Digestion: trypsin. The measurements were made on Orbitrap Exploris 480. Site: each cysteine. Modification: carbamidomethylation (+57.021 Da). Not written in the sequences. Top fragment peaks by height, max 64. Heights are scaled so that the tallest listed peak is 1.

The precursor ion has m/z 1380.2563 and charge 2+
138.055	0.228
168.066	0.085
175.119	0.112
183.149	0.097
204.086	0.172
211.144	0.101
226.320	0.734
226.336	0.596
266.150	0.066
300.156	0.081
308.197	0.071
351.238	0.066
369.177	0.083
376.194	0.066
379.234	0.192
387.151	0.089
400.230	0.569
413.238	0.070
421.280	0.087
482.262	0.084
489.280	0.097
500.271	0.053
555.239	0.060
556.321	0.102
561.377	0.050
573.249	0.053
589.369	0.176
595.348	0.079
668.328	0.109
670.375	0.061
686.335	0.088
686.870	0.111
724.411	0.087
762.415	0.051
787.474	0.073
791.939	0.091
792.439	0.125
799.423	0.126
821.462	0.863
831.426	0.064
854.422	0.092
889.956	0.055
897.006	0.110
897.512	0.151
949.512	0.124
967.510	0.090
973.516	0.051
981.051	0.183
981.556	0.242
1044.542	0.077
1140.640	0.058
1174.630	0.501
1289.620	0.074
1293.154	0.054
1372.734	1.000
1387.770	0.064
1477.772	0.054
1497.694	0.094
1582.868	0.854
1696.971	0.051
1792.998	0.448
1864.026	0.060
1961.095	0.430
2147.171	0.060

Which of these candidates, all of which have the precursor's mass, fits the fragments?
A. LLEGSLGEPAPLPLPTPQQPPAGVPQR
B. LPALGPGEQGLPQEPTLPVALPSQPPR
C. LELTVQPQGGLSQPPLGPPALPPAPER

Which one? A, LLEGSLGEPAPLPLPTPQQPPAGVPQR.

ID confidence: 0.99
Assignments: 175.119 [y1], 183.149 [int. PL-CO], 211.144 [int. PL], 266.150 [int. PAP], 300.156 [int. LEG], 308.197 [int. PLP], 379.234 [int. PAPL], 400.230 [y3], 413.238 [b4], 421.280 [int. PLPL], 482.262 [b5-H2O], 500.271 [b5], 556.321 [y5], 589.369 [int. PAPLPL], 595.348 [b6-H2O], 670.375 [b7], 686.870 [y13++], 724.411 [y7], 791.939 [y15++], 792.439 [y15++ M+1], 799.423 [b8], 821.462 [y8], 897.006 [y17++], 897.512 [y17++ M+1], 949.512 [y9], 967.510 [b10], 981.051 [y19++], 981.556 [y19++ M+1], 1174.630 [y11], 1372.734 [y13], 1387.770 [b14], 1582.868 [y15], 1792.998 [y17], 1864.026 [y18], 1961.095 [y19], 2147.171 [y21]
Another precursor seems to contribute: AADEVAEGKLNDHFPLVVWQTGSGTQTNMNVNEVISNR [z=3] - 376.194 [y3], 387.151 [b4], 489.280 [y4], 831.426 [y7], 1044.542 [y9], 1289.620 [y11], 1497.694 [b14]